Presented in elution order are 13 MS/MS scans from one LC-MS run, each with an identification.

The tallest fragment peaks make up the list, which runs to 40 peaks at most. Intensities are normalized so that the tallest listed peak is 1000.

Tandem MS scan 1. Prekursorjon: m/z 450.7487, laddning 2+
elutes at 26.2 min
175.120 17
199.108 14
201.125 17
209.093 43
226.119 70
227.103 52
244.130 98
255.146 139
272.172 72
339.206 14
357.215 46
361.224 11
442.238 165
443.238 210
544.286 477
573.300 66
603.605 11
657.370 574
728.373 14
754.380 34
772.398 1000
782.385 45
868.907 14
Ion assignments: [(175.120, "y1"), (226.119, "b2-18"), (227.103, "b2-17"), (244.130, "b2"), (255.146, "y2-17"), (272.172, "y2"), (339.206, "b3-18"), (357.215, "b3"), (442.238, "precursor-17^2"), (443.238, "y4"), (544.286, "y5"), (657.370, "y6"), (754.380, "y7-18"), (772.398, "y7")]
Proposed sequence: KDITGNPR (confidence 99%)

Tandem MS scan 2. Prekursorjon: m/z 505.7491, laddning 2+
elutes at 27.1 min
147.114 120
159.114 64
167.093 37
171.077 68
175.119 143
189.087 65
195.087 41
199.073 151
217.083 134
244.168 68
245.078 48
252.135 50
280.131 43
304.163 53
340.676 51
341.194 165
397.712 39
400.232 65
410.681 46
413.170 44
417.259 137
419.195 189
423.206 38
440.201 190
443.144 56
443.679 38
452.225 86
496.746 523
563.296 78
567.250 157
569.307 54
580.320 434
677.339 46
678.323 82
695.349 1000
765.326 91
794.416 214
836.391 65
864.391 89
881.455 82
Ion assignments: [(147.114, "y1"), (189.087, "a2"), (199.073, "b2-18"), (217.083, "b2"), (397.712, "y6^2"), (400.232, "y3-17"), (413.170, "b4-18"), (417.259, "y3"), (496.746, "precursor-18^2"), (563.296, "y4-17"), (580.320, "y4"), (677.339, "y5-18"), (678.323, "y5-17"), (695.349, "y5"), (794.416, "y6"), (836.391, "a7"), (864.391, "b7"), (881.455, "y7")]
Proposed sequence: ESVDYNRK (confidence 99%)

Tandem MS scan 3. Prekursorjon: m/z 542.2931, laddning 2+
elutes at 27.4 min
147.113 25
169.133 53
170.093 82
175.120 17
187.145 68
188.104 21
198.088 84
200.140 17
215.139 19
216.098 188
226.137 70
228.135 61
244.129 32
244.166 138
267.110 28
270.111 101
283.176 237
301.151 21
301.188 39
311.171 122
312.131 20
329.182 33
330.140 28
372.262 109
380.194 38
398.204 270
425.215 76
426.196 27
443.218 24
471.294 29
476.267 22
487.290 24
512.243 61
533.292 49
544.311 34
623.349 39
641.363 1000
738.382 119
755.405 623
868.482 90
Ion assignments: [(147.113, "y1"), (187.145, "int. TI-28"), (188.104, "a3"), (198.088, "b3-18"), (200.140, "int. IN-28"), (215.139, "int. TI"), (216.098, "b3"), (228.135, "int. IN"), (244.129, "int. DK"), (244.166, "y2"), (270.111, "int. PGD"), (301.151, "int. GDK"), (301.188, "a4"), (311.171, "b4-18"), (329.182, "b4"), (372.262, "y3"), (398.204, "int. PGDK"), (425.215, "b5-18"), (426.196, "b5-17"), (476.267, "y9-18^2"), (487.290, "y4"), (533.292, "precursor-18^2"), (544.311, "y5"), (623.349, "y6-18"), (641.363, "y6"), (738.382, "y7-17"), (755.405, "y7"), (868.482, "y8")]
Proposed sequence: GGTINPGDKPK (confidence 99%)

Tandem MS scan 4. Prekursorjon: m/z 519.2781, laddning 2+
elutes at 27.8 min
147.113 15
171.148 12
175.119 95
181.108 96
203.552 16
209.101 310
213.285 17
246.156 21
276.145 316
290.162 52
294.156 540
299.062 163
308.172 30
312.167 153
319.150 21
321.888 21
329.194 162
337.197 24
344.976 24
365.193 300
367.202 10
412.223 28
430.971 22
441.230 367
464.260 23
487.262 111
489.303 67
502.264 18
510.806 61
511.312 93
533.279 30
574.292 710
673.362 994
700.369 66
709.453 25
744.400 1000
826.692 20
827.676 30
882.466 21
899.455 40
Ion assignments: [(175.119, "y1"), (181.108, "int. HA-28"), (209.101, "int. HA"), (294.156, "b3"), (308.172, "int. VHA"), (312.167, "y3-17"), (329.194, "y3"), (337.197, "a4"), (365.193, "b4"), (412.223, "y4-18"), (441.230, "y9^2"), (464.260, "b5"), (487.262, "y5"), (533.279, "b6-18"), (574.292, "y6"), (673.362, "y7"), (744.400, "y8")]
Proposed sequence: GVHAVSGTPGR (confidence 99%)

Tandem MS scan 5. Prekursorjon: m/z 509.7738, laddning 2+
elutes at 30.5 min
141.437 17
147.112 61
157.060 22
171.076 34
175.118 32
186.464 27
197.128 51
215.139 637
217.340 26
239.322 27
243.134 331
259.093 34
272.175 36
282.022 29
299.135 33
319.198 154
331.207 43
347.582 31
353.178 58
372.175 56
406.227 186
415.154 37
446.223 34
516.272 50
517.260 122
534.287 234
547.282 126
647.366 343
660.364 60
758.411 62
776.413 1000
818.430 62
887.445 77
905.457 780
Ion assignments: [(147.112, "y1"), (215.139, "a2"), (243.134, "b2"), (259.093, "int. EE"), (319.198, "y3"), (372.175, "b3"), (406.227, "y4"), (516.272, "y5-18"), (517.260, "y5-17"), (534.287, "y5"), (647.366, "y6"), (758.411, "y7-18"), (776.413, "y7"), (887.445, "y8-18"), (905.457, "y8")]
Proposed sequence: IEEIQSTAK (confidence 99%)

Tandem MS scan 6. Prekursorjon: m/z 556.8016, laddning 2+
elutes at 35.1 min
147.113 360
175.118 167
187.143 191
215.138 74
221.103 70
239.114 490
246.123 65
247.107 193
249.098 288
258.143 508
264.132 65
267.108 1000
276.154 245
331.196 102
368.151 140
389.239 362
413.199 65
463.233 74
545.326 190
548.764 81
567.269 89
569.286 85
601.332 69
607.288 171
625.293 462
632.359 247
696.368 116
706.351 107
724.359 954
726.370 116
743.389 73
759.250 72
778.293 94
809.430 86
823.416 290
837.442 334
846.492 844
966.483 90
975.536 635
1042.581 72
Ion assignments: [(147.113, "y1"), (187.143, "int. TL-28"), (215.138, "int. TL"), (239.114, "a2"), (249.098, "b2-18"), (258.143, "y2-18"), (267.108, "b2"), (276.154, "y2"), (368.151, "b3"), (389.239, "y3"), (463.233, "b4-18"), (545.326, "y5"), (607.288, "b6-18"), (625.293, "b6"), (632.359, "y6"), (696.368, "a7"), (706.351, "b7-18"), (724.359, "b7"), (837.442, "b8"), (846.492, "y8"), (966.483, "b9"), (975.536, "y9")]
Proposed sequence: HETLSGVLEK (confidence 99%)

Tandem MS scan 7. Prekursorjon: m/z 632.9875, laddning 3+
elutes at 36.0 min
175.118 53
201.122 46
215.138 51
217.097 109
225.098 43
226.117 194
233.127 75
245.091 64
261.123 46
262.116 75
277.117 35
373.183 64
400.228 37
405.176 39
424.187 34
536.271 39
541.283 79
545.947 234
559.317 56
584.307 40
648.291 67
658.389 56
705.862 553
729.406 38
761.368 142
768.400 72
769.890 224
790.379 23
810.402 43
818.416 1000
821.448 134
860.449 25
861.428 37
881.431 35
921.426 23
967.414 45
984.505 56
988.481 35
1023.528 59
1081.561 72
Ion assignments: [(175.118, "y1"), (226.117, "int. PQ"), (245.091, "b2-17"), (262.116, "b2"), (373.183, "y3-17"), (545.947, "y14^3"), (584.307, "y5"), (705.862, "b12^2"), (761.368, "y13-17^2"), (768.400, "y7"), (769.890, "y13^2"), (818.416, "b14^2")]
Proposed sequence: FNPQFPNQRPSPPQSR (confidence 90%)

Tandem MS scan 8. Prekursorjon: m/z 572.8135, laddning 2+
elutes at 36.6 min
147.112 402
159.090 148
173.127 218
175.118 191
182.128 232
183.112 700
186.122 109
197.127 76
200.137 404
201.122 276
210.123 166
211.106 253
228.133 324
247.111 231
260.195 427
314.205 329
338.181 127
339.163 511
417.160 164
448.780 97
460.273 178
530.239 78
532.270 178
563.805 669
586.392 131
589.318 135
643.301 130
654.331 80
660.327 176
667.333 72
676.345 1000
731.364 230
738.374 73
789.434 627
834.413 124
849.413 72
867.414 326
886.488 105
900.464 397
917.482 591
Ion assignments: [(147.112, "y1"), (173.127, "int. LS-28"), (183.112, "int. LS-18"), (200.137, "a2"), (201.122, "int. LS"), (210.123, "b2-18"), (211.106, "b2-17"), (228.133, "b2"), (260.195, "y2"), (338.181, "b3-18"), (339.163, "b3-17"), (417.160, "int. SEAE"), (460.273, "y4"), (563.805, "precursor-18^2"), (589.318, "y5"), (667.333, "b6-18"), (676.345, "y6"), (738.374, "b7-18"), (789.434, "y7"), (867.414, "b8-18"), (900.464, "y8-17"), (917.482, "y8")]
Proposed sequence: QVQLSEAEIK (confidence 99%)
Source protein: Serine/threonine-protein phosphatase PP1 isozyme 4 (TOPP4, P48484)

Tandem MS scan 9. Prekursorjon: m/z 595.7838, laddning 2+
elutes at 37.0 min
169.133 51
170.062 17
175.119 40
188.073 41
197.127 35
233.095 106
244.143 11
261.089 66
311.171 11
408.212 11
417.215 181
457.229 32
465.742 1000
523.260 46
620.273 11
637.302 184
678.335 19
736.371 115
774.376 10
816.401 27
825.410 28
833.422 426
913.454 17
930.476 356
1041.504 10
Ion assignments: [(169.133, "int. PV-28"), (175.119, "y1"), (197.127, "int. PV"), (233.095, "a2"), (261.089, "b2"), (311.171, "int. PVN"), (408.212, "y7-18^2"), (417.215, "y7^2"), (457.229, "y8-17^2"), (465.742, "y8^2"), (523.260, "y4"), (620.273, "y5-17"), (637.302, "y5"), (736.371, "y6"), (816.401, "y7-17"), (833.422, "y7"), (913.454, "y8-17"), (930.476, "y8"), (1041.504, "y9-18")]
Proposed sequence: MEPPVNSFNR (confidence 99%)

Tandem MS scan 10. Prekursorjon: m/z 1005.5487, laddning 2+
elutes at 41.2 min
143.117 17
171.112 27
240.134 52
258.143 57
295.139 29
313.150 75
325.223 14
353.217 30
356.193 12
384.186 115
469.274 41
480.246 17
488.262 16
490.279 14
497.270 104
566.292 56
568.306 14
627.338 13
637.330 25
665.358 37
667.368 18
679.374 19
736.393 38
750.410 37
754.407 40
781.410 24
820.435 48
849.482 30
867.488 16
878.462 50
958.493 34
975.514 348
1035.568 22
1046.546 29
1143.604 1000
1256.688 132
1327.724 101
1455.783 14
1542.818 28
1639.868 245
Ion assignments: [(143.117, "a2"), (171.112, "b2"), (240.134, "b3-18"), (258.143, "b3"), (295.139, "int. PSQ-18"), (313.150, "int. PSQ"), (353.217, "b4-18"), (384.186, "int. PSQA"), (490.279, "y4"), (497.270, "int. PSQAL"), (627.338, "y5"), (665.358, "b7-18"), (736.393, "b8-18"), (754.407, "b8"), (781.410, "y7"), (820.435, "y16^2"), (849.482, "b9-18"), (867.488, "b9"), (878.462, "y8"), (958.493, "y9-17"), (975.514, "y9"), (1046.546, "y10"), (1143.604, "y11"), (1256.688, "y12"), (1327.724, "y13"), (1455.783, "y14"), (1542.818, "y15"), (1639.868, "y16")]
Proposed sequence: AVSLPSQALPAPPPGHMAIR (confidence 99%)

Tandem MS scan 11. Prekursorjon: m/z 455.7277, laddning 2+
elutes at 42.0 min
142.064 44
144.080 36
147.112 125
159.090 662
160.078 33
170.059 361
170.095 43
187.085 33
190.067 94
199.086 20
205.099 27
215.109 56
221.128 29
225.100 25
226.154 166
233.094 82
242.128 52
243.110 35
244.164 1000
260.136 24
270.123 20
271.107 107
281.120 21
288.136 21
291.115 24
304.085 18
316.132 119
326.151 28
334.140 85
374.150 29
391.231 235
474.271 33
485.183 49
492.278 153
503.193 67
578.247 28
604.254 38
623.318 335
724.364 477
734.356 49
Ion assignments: [(147.112, "y1"), (159.090, "imm(W)"), (205.099, "int. TM-28"), (226.154, "y2-18"), (233.094, "int. TM"), (244.164, "y2"), (260.136, "a2"), (270.123, "b2-18"), (288.136, "b2"), (316.132, "int. TMT-18"), (334.140, "int. TMT"), (391.231, "y3"), (474.271, "y4-18"), (492.278, "y4"), (623.318, "y5"), (724.364, "y6")]
Proposed sequence: WTMTFPK (confidence 99%)

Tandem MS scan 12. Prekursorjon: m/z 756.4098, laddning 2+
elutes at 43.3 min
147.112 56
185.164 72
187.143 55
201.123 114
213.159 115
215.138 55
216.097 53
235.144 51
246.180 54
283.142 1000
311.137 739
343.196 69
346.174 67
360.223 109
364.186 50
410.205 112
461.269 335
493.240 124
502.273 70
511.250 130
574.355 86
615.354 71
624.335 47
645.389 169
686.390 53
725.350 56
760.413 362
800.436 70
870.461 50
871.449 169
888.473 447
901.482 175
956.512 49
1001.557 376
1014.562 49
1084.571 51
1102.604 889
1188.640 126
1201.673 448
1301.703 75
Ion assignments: [(147.112, "y1"), (187.143, "int. TL-28"), (201.123, "int. VT"), (215.138, "int. TL"), (216.097, "int. TN"), (246.180, "y2"), (283.142, "a2"), (311.137, "b2"), (343.196, "y3-17"), (346.174, "int. YVT-18"), (360.223, "y3"), (364.186, "int. YVT"), (410.205, "b3"), (461.269, "y4"), (493.240, "b4-18"), (511.250, "b4"), (574.355, "y5"), (624.335, "b5"), (645.389, "y6"), (760.413, "y7"), (870.461, "y8-18"), (871.449, "y8-17"), (888.473, "y8"), (1001.557, "y9"), (1102.604, "y10"), (1201.673, "y11")]
Proposed sequence: FYVTLQDAITNVK (confidence 99%)
Source protein: Vacuolar-sorting protein BRO1 (BRO1, F4HXZ1)

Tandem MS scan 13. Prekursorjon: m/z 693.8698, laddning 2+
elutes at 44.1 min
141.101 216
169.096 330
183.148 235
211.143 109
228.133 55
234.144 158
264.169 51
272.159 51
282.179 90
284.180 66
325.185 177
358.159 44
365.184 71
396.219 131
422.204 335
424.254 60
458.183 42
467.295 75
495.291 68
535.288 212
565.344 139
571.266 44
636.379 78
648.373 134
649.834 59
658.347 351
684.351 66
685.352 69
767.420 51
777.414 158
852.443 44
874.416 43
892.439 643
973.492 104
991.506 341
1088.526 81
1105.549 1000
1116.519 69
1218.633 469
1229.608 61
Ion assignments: [(141.101, "a2"), (169.096, "b2"), (183.148, "int. PI-28"), (211.143, "int. PI"), (228.133, "int. IN"), (234.144, "y2"), (264.169, "b3-18"), (282.179, "b3"), (325.185, "int. PIN"), (358.159, "int. DEL"), (365.184, "y3"), (396.219, "b4"), (422.204, "y4"), (424.254, "int. PINV"), (458.183, "int. NVDE"), (467.295, "a5"), (495.291, "b5"), (535.288, "y5"), (648.373, "y6"), (649.834, "y12-17^2"), (658.347, "y12^2"), (685.352, "precursor-17^2"), (777.414, "y7"), (852.443, "b8"), (892.439, "y8"), (973.492, "y9-18"), (991.506, "y9"), (1088.526, "y10-17"), (1105.549, "y10"), (1218.633, "y11")]
Proposed sequence: APINVDELLGMSK (confidence 99%)

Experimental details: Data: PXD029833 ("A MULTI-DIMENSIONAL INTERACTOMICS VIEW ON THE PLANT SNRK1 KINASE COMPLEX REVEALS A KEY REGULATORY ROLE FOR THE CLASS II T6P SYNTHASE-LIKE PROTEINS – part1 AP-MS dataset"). The sample comes from Arabidopsis thaliana. The peptides come from proteins digested with trypsin.